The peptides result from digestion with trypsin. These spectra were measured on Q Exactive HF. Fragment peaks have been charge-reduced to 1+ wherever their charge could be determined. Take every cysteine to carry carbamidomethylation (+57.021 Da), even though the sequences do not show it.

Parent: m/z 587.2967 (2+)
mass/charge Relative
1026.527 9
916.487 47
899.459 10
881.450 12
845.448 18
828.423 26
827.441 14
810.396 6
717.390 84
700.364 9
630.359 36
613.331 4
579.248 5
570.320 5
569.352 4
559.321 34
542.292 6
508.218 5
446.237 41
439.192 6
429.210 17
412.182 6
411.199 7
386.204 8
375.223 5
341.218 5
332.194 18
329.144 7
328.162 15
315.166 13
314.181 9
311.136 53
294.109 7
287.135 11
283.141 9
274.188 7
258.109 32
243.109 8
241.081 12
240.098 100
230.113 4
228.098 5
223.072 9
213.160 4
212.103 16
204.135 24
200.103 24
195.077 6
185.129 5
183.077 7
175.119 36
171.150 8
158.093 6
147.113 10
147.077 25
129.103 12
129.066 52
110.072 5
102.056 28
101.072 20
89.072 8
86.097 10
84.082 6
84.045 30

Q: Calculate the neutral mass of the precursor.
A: M = (m/z − 1.00728) × 2 = 1172.579 Da.

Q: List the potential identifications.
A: EQAQSALNQGK
Reliability: secure

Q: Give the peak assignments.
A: 84.05 is imm E-H2O; 84.08 is imm K-NH3; 86.10 is imm L/I; 101.07 is imm Q; 102.06 is a1; 129.10 is y1-H2O; 147.11 is y1; 185.13 is int(AL); 200.10 is int(QA); 204.14 is y2; 230.11 is a2; 240.10 is b2-H2O; 241.08 is b2-NH3; 243.11 is int(NQ); 258.11 is b2; 287.14 is int(AQS); 311.14 is b3-H2O; 314.18 is y3-H2O; 315.17 is y3-NH3; 328.16 is int(QAQ); 329.14 is b3; 332.19 is y3; 386.20 is int(SALN); 429.21 is y4-NH3; 439.19 is b4-H2O; 446.24 is y4; 542.29 is y5-NH3; 559.32 is y5; 613.33 is y6-NH3; 630.36 is y6; 700.36 is y7-NH3; 717.39 is y7; 827.44 is y8-H2O; 828.42 is y8-NH3; 845.45 is y8; 899.46 is y9-NH3; 916.49 is y9; 1026.53 is y10-H2O